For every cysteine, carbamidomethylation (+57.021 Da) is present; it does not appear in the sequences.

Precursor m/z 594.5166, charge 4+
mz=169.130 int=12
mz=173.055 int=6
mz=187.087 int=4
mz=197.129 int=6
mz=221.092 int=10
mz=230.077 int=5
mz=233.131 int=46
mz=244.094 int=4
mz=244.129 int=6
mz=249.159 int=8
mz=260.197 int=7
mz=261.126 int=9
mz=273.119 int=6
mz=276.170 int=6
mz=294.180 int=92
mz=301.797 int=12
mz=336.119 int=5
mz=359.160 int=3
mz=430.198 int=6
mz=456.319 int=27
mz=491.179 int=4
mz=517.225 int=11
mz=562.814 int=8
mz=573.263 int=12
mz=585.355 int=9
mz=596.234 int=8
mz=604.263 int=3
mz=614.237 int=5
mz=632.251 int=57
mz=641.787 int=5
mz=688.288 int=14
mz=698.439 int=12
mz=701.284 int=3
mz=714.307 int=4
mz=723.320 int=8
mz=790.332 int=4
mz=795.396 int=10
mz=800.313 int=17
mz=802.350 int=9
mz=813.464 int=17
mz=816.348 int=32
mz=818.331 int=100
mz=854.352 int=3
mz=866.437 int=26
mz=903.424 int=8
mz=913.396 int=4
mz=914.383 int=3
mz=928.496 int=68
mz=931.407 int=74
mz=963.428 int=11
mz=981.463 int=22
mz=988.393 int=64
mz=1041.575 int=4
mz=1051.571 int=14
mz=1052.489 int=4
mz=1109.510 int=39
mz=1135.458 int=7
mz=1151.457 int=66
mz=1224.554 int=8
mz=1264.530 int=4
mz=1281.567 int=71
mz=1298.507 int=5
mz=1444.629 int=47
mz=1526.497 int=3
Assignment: KDDASDWLYGDGADATREDFK [99%]
Monoisotopic mass: 2374.0349 Da
Explained intensity: 56%
Bond coverage: 15 of 20
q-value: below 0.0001
Explained peaks:
y2	294.180
y6	795.396
y7	866.437
y8	981.463
y9	1052.489
y10	1109.510
y11	1224.554
y12	1281.567
y13	1444.629
b2	244.129
b3	359.160
b4	430.198
b5	517.225
b6	632.251
b7	818.331
b8	931.407
y2-H2O	276.170
y11-NH3²⁺	604.263
y12-NH3	1264.530
y13-NH3²⁺	714.307
b6-H2O	614.237
b7-H2O	800.313
b8-H2O	913.396
b8-NH3	914.383
a7	790.332
a8	903.424
int. GD	173.055
int. YG	221.092
int. GDG	230.077
int. DGA	244.094
int. YGD	336.119

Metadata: Material from Sordaria macrospora was analysed. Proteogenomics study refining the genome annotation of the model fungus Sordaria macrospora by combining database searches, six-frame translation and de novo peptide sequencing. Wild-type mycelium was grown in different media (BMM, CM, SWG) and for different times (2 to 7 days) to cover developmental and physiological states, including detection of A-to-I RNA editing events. Recorded for this sample: strain: R19027 (wild type); genotype: wild type; genome: PRJNA391581; material: mycelium; time: 7 days; medium: BMM liquid medium; method: trypsin digestion, pH 8. The protein sample was treated with trypsin for digestion.